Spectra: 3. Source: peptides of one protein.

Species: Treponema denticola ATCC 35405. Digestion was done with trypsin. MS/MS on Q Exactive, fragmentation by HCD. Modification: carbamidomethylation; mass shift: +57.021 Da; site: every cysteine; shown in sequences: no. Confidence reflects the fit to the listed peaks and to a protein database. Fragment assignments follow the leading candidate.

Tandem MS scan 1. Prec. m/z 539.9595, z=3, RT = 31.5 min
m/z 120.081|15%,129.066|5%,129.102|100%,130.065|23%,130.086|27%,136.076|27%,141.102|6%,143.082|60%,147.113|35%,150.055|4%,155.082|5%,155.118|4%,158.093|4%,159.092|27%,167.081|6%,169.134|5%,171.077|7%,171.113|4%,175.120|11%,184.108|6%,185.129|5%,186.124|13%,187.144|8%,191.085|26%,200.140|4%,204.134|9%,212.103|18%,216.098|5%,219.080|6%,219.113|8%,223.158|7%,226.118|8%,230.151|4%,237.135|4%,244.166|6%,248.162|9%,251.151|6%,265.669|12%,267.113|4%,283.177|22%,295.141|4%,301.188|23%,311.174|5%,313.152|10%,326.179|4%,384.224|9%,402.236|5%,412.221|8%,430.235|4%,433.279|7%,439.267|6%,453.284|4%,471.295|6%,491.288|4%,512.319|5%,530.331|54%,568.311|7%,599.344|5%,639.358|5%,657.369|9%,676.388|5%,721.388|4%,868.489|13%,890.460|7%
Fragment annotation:
147.113: y1+ +K
248.162: y2+ +T
433.279: y4+ +GK
530.331: y5+ +P
265.669: y5++
890.460: y9+
200.140: b2+ +KA
471.295: b5+ +LGT
657.369: b6+ +W
129.102: y1-H2O+
130.086: y1-NH3+
230.151: y2-H2O+
512.319: y5-H2O+
453.284: b5-H2O+
639.358: b6-H2O+
216.098: internal AGS
283.177: internal PGK
384.224: internal PGKT
159.092: imm W
Rank 1: KALGTWAGSTDPGKTK
Reliability: confident, 99%

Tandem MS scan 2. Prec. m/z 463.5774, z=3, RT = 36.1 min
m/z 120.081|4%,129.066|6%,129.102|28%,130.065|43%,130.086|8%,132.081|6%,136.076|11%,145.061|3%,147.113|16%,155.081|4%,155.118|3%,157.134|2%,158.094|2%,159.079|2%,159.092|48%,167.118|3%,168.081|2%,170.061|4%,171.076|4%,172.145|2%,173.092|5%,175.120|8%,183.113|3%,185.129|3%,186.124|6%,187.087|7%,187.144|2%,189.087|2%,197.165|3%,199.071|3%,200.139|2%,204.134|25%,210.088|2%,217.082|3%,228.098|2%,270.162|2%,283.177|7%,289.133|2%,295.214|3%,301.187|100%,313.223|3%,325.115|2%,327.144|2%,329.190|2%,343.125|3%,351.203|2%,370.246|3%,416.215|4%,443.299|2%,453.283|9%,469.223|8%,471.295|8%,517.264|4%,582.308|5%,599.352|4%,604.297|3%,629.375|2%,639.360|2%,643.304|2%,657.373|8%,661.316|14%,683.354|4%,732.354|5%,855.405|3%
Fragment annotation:
147.113: y1+ +K
204.134: y2+ +G
301.187: y3+ +P
416.215: y4+ +D
517.264: y5+ +T
604.297: y6+ +S
661.316: y7+ +G
732.354: y8+ +A
200.139: b2+ +KA
313.223: b3+ +L
370.246: b4+ +G
471.295: b5+ +T
657.373: b6+ +W
329.190: b6++
129.102: y1-H2O+
130.086: y1-NH3+
186.124: y2-H2O+
283.177: y3-H2O+
643.304: y7-H2O+
183.113: b2-NH3+
295.214: b3-H2O+
453.283: b5-H2O+
639.360: b6-H2O+
172.145: a2+
443.299: a5+
629.375: a6+
129.066: internal AG
145.061: internal GS
155.081: internal PG
157.134: internal AL-CO
171.076: internal ST-H2O
185.129: internal AL
189.087: internal ST
199.071: internal TD-H2O
217.082: internal TD
159.092: imm W
Rank 1: KALGTWAGSTDPGK
Reliability: confident, 99%

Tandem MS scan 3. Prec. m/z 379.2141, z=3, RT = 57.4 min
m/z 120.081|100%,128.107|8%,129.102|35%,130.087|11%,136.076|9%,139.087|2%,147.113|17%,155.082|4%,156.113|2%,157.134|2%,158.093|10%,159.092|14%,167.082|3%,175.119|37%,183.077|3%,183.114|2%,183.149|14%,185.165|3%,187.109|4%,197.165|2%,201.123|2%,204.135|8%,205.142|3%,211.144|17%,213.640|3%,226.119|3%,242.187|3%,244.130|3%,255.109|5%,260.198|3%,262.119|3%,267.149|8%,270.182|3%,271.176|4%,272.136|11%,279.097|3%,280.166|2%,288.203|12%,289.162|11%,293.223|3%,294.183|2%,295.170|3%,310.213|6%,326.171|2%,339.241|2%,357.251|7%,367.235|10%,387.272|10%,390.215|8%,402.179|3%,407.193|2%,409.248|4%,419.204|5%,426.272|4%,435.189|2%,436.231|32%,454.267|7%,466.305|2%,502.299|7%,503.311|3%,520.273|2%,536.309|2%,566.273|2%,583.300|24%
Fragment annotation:
175.119: y1+ +R
289.162: y2+ +N
436.231: y3+ +F
583.300: y4+ +F
244.130: b2+ +DK
454.267: b4+ +PL
158.093: y1-NH3+
272.136: y2-NH3+
419.204: y3-NH3+
566.273: y4-NH3+
226.119: b2-H2O+
536.309: b5-NH3+
426.272: a4+
183.149: internal PL-CO
211.144: internal PL
262.119: internal FN
310.213: internal PLV
339.241: internal KPL
120.081: imm F
Rank 1: DKPLVFFNR
Reliability: confident, 98%

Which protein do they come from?
Galactose/glucose-binding lipoprotein (mglB, Q73KK1).

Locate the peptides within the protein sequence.
DKPLVFFNR (37-45), KALGTWAGSTDPGK (126-139), KALGTWAGSTDPGKTK (126-141).

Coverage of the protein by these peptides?
6% of the protein: 25 of 403 residues.